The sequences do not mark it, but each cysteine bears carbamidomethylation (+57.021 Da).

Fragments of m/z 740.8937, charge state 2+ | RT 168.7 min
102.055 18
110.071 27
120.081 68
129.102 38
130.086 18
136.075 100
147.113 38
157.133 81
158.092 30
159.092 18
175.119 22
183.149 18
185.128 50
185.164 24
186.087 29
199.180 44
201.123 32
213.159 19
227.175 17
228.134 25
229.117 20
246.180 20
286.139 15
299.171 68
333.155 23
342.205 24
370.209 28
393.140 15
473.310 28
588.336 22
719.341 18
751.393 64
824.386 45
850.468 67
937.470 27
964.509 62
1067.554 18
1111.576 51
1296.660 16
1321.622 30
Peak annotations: 147.113: y1 +K | 246.180: y2 +V | 473.310: y4 +NI | 588.336: y5 +D | 751.393: y6 +Y | 850.468: y7 +V | 964.509: y8 +N | 1111.576: y9 +F | 1296.660: y11 +NA | 185.128: b2 +AL | 299.171: b3 +N | 370.209: b4 +A | 129.102: y1-H2O | 130.086: y1-NH3 | 157.133: a2 | 158.092: int(NA-CO) | 185.164: int(IV-CO) | 186.087: int(NA) | 213.159: int(IV) | 228.134: int(LN) | 333.155: int(NAF) | 393.140: int(YDN) | 120.081: F immonium | 136.075: Y immonium
Leading candidate: ALNAFNVYDNIVK
Estimated probability: 99%
PTMs: none | Error: +0.5 ppm | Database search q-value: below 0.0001 | Protein match: Laminin alpha 4 (lama4, Q2TJF5) | Residues: 677-689 | Measured neutral mass: 1479.773 Da

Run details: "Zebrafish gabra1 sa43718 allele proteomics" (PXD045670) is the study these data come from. Sample: Danio rerio. Protein cleavage by trypsin. The instrument used was Q Exactive.